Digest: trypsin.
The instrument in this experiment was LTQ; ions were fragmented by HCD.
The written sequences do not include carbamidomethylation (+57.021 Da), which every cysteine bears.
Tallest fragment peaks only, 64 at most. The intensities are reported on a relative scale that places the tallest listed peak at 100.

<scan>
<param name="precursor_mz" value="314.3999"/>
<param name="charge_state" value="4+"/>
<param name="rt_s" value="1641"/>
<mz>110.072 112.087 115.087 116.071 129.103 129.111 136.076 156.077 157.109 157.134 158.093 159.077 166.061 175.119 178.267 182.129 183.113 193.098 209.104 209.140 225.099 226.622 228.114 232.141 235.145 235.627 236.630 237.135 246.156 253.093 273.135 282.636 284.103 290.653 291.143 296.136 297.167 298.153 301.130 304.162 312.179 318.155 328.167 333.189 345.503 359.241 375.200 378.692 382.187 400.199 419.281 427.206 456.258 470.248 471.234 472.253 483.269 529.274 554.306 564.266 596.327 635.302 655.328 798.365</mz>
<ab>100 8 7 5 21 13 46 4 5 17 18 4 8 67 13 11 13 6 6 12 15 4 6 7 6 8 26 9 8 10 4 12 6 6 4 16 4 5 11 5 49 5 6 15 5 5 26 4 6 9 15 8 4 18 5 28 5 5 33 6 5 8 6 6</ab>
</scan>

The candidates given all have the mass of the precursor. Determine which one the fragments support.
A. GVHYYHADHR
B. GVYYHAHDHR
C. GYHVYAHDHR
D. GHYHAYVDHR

C.

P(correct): 99%
Peak identities: H immonium = 110.072; R-NH3 immonium = 112.087; Y immonium = 136.076; y1-H2O = 157.109; y1-NH3 = 158.093; y1 = 175.119; a2 = 193.098; internal AH = 209.104; internal HV-CO = 209.140; internal HD-CO = 225.099; internal HV = 237.135; internal HD = 253.093; internal YH-CO = 273.135; y4(2+) = 282.636; internal YH = 301.130; y2 = 312.179; y5(2+) = 318.155; y8(3+) = 345.503; internal YHV = 400.199; y3 = 427.206; internal HVYA = 471.234; y4 = 564.266; y5 = 635.302; y6 = 798.365